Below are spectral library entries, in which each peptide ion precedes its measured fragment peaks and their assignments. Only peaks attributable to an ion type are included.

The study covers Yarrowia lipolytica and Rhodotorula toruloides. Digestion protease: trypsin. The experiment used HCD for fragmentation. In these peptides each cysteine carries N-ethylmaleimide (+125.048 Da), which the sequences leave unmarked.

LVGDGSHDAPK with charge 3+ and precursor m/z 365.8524
(110.070,15) [immonium H],
(127.049,11) [GS-18 internal],
(129.101,27) [y1-18],
(130.086,7) [y1-17],
(145.060,6) [GS internal],
(147.112,23) [y1],
(157.096,4) [VG internal],
(173.054,19) [GD internal],
(185.164,100) [a2],
(213.159,12) [b2],
(226.153,12) [y2-18],
(244.164,36) [y2],
(253.093,10) [HD internal],
(284.147,11) [y5^2+],
(315.202,29) [y3],
(327.663,15) [y6^2+],
(347.168,8) [y7-18^2+],
(356.173,43) [y7^2+],
(397.147,15) [DGSH internal],
(404.681,13) [y8-18^2+],
(405.175,8) [y8-17^2+],
(411.161,5) [SHDA internal],
(413.687,56) [y8^2+],
(430.228,17) [y4],
(433.193,11) [y9-18^2+],
(442.198,51) [y9^2+],
(567.290,15) [y5],
(654.319,18) [y6],
(711.340,38) [y7],
(826.368,11) [y8],
(883.391,35) [y9]
Confidence: 99%

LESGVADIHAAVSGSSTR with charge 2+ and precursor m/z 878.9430
(215.136,11) [a2],
(243.133,15) [b2],
(594.283,28) [y6],
(636.319,21) [y13^2+],
(672.322,32) [b7],
(693.347,24) [y7],
(757.881,90) [y16^2+],
(764.389,51) [y8],
(835.424,68) [y9],
(869.935,40) [precursor-18^2+],
(922.464,27) [b9],
(972.485,100) [y10],
(1064.534,17) [b11],
(1085.568,48) [y11],
(1163.608,14) [b12],
(1200.596,40) [y12],
(1271.630,68) [y13]
Confidence: 99%